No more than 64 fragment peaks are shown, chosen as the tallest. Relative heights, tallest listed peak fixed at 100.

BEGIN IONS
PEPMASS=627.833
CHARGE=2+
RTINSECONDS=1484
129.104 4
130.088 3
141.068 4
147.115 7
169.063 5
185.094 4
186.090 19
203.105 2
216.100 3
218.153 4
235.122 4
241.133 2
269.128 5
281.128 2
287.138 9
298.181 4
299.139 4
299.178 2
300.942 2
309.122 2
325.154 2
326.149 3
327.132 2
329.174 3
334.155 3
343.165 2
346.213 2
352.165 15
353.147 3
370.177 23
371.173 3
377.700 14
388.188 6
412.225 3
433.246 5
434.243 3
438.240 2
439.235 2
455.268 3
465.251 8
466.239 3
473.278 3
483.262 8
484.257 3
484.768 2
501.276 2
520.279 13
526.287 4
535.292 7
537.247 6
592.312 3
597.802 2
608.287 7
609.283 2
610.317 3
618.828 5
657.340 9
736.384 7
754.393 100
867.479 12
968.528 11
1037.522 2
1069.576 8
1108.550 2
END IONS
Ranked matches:
1. ANTTLPHSSGAAK [high, 99%]
Chemical formula: C52H87N17O19
Explained intensity: 78%
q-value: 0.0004
Observed mass: 1253.651 Da
Residues the ladder does not order: G10-A11
Identified fragments:
y8: 754.393
b4-H2O: 370.177
b2: 186.090
y8(2+): 377.700
y6: 520.279
y9: 867.479
y10: 968.528
y7: 657.340
b3: 287.138
y11: 1069.576
b5-H2O: 483.262
y11(2+): 535.292
y8-H2O: 736.384
y1: 147.115
b4: 388.188
PHSSGA internal: 537.247
b3-H2O: 269.128
precursor-H2O(2+): 618.828
b2-NH3: 169.063
y5: 433.246
y1-H2O: 129.104
y11-H2O(2+): 526.287
PH internal: 235.122
TT-H2O internal: 185.094
y2: 218.153
NT internal: 216.100
y9(2+): 434.243
y1-NH3: 130.088
a5: 473.278
y12(2+): 592.312
y7(2+): 329.174
y10(2+): 484.768
b5: 501.276
TT internal: 203.105
y4: 346.213
b12: 1108.550
b11: 1037.522

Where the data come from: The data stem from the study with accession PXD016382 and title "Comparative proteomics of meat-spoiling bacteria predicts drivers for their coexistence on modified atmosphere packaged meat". Experimental condition: material: bacterial cells; medium: meat simulation medium; time: exponential growth phase. Proteins were proteolysed with trypsin. Setup: Q Exactive HF-X, HCD.